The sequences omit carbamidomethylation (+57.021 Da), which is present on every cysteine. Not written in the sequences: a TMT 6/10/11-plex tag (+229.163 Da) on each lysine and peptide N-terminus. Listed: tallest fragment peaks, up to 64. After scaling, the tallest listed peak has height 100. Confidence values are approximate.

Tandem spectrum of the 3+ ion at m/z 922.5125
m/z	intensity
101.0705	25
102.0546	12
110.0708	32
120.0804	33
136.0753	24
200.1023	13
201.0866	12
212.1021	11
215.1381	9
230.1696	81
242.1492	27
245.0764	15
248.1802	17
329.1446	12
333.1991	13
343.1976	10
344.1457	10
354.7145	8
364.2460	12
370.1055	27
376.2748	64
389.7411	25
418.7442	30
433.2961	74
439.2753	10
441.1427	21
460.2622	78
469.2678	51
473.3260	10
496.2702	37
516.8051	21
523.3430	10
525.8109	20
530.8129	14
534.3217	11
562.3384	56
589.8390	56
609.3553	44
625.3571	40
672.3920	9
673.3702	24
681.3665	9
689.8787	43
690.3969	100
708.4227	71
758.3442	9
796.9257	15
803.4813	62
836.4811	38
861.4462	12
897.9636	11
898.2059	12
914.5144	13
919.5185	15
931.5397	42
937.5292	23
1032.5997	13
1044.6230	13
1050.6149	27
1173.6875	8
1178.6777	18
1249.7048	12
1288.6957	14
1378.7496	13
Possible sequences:
1) EHLVQTLQAEVDELQIQEGK - 99%
Calculated mass: 2764.5013 Da | Intensity explained: 84% | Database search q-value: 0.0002 | Protein match: Golgin A3 (Golga3, D3ZLD5) | Position in protein: 1223-1242 | Protein's organism: Rattus norvegicus | Precursor neutral mass: 2764.516 Da
Assignments: 101.0705 [immonium Q]; 102.0546 [immonium E]; 110.0708 [immonium H]; 200.1023 [int QA]; 201.0866 [int AE]; 215.1381 [int TL]; 230.1696 [whole tag]; 242.1492 [int LQ]; 245.0764 [int DE]; 329.1446 [int QAE]; 343.1976 [int QTL]; 344.1457 [int EVD]; 354.7145 [b4^2]; 376.2748 [y1]; 418.7442 [b5^2]; 433.2961 [y2]; 460.2622 [b6-18^2]; 469.2678 [b6^2]; 496.2702 [b2]; 516.8051 [b7-18^2]; 525.8109 [b7^2]; 562.3384 [y3]; 589.8390 [b8^2]; 609.3553 [b3]; 625.3571 [b9^2]; 672.3920 [y4-18]; 673.3702 [y4-17]; 681.3665 [b10-17^2]; 689.8787 [b10^2]; 690.3969 [y4]; 708.4227 [b4]; 796.9257 [b12^2]; 803.4813 [y5]; 836.4811 [b5]; 861.4462 [b13^2]; 914.5144 [y6-17]; 919.5185 [b6-18]; 931.5397 [y6]; 937.5292 [b6]; 1032.5997 [b7-18]; 1044.6230 [y7]; 1050.6149 [b7]; 1178.6777 [b8]; 1249.7048 [b9]; 1288.6957 [y9]; 1378.7496 [b10]

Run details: The origin of the sample is Rattus norvegicus. Recorded for this sample: strain: INS-1E; material: cell lysate; medium: Krebs-Ringer bicarbonate HEPES buffer; extract: TiO2 phosphopeptide-enriched; multiplexed conditions: high glucose 16.7 mM and low glucose 2.5 mM at 5, 30 and 60 min. Proteolytic enzyme: trypsin. The data come from LTQ Orbitrap Elite.